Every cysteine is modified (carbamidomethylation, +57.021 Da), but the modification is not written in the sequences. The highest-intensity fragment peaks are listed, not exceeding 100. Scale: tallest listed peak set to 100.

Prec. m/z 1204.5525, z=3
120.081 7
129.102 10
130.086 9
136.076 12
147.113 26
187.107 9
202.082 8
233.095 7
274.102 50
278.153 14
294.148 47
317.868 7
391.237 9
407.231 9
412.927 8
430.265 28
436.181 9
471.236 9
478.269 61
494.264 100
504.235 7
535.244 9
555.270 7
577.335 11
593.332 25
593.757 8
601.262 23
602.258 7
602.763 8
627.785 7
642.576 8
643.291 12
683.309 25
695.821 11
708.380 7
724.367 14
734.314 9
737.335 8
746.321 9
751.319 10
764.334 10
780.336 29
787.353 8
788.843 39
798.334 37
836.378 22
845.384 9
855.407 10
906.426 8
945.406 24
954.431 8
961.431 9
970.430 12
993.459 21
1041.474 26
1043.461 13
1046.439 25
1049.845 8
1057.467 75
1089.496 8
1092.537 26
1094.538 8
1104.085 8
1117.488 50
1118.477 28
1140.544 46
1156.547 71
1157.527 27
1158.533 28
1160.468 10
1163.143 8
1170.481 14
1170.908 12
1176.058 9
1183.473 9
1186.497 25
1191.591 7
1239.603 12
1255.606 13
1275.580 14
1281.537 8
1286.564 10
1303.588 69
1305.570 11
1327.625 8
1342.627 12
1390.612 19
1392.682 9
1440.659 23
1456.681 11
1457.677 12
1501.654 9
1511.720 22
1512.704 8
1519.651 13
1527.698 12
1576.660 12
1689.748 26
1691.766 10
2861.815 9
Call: GQERPDDFTASVSEGIMTYANSVVSDMMVSIM(+15.99)K (60%) / GQERPDDFTASVSEGIMTYANSVVSDMM(+15.99)VSIMK (25%) / GQERPDDFTASVSEGIMTYANSVVSDM(+15.99)MVSIMK (10%)
Positional isomers that this scan does not fully resolve.
Source protein: A-kinase anchor protein 3 (AKAP3, O75969); Residues: 270-302; Organism: Homo sapiens; Neutral mass: 3610.636 Da
Assignments for the first candidate:
120.081	immonium F
129.102	y1-H2O
130.086	y1-NH3
136.076	immonium Y
147.113	y1
187.107	internal-SV
202.082	internal-NS
233.095	internal-MT
274.102	internal-SEG
294.148	y2
407.231	y3
430.265	y4-CH4SO
436.181	internal-YANS
471.236	b4
494.264	y4
593.332	y5
593.757	b11-H2O++
602.763	b11++
643.291	b12-H2O++
683.309	b6
695.821	b13++
724.367	y6
751.319	b14-H2O++
780.336	b7-H2O
788.843	b15++
798.334	b7
836.378	b16-H2O++
845.384	b16++
855.407	y7
945.406	b8
961.431	b18++
970.430	y8
1046.439	b9
1057.467	y9
1089.496	a10
1092.537	y10-CH4SO
1117.488	b10
1156.547	y10
1186.497	b11-H2O
1255.606	y11
1286.564	b12-NH3
1303.588	b12
1342.627	y12
1390.612	b13
1392.682	y13-CH4SO
1456.681	y13
1457.677	y13 isotope
1501.654	b14-H2O
1519.651	b14
1527.698	y14
1576.660	b15
1689.748	b16

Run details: Organism: Homo sapiens. The sample: material: ejaculated spermatozoa. Enzyme used for proteolysis: trypsin. Ion dissociation was performed by HCD.